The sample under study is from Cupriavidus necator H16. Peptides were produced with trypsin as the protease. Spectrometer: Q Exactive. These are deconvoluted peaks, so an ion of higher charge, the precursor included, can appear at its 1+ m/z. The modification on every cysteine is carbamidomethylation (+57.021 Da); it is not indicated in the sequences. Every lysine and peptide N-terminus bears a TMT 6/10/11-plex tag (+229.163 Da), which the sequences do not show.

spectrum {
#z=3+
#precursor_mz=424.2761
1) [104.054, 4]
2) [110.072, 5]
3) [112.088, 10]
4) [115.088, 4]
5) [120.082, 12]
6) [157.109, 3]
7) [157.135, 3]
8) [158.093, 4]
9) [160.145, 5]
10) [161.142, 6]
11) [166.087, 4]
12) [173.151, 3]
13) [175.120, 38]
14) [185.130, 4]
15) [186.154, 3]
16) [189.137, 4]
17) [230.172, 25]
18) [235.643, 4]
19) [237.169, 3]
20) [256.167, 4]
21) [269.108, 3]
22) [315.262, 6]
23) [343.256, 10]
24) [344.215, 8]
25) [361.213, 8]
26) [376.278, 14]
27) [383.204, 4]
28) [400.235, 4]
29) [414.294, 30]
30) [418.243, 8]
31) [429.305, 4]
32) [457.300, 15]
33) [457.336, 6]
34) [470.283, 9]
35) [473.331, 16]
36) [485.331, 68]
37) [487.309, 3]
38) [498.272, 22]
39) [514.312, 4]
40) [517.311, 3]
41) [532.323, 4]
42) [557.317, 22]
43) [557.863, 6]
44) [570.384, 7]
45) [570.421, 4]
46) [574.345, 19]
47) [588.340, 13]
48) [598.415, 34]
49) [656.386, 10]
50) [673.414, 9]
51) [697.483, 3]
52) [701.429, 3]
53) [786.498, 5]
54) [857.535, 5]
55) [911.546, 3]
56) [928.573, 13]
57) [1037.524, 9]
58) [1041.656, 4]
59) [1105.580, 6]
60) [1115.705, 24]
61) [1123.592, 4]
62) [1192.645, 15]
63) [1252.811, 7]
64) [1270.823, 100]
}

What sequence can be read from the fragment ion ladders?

The precursor at m/z 424.2761, charge 3+, has a neutral mass of 1269.806 Da.

y ladder as read from the C-terminus, with water plus a proton (19.018) as the base:
y1 175.120: +156.102 = R
y ion 487.309: +312.189 = perhaps R + R
y ion 574.345: +87.036 = S
y ion 673.414: +99.069 = V
y ion 786.498: +113.084 = L/I
y ion 857.535: +71.037 = A
y ion 928.573: +71.038 = A
Delta (MH+ - last y): 342.24 = L/I with the terminal +229.16

Starting from a proton (1.007), the b series reads from the N-terminus:
b1 343.256: +342.249 = L/I with the terminal +229.16
b2 414.294: +71.038 = A
b3 485.331: +71.037 = A
b4 598.415: +113.084 = L/I
b5 697.483: +99.068 = V

Reading, N- to C-terminus: LAALVS[gap 312.189]R (unresolved stretches are given as masses). Read L as L or I.

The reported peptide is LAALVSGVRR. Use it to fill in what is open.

GVR accounts for the 312.189 gap (calc. 312.191).
The whole peptide comes to 1269.808 Da, against 1269.806 measured.

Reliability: confident, 99%
Peak assignments: 175.12 (y1), 487.31 (y4), 574.35 (y5), 673.41 (y6), 786.50 (y7), 857.54 (y8), 928.57 (y9), 343.26 (b1), 414.29 (b2), 485.33 (b3), 598.42 (b4), 697.48 (b5), 157.11 (y1-H2O), 158.09 (y1-NH3), 470.28 (y4-NH3), 557.32 (y5-NH3), 656.39 (y6-NH3), 911.55 (y9-NH3), 315.26 (a1), 457.34 (a3), 570.42 (a4), 1270.82 (p), 157.14 (internal AL-CO), 185.13 (internal AL), 256.17 (internal AAL), 400.24 (internal SGVR), 112.09 (Imm-R-NH3), 230.17 (intact tag)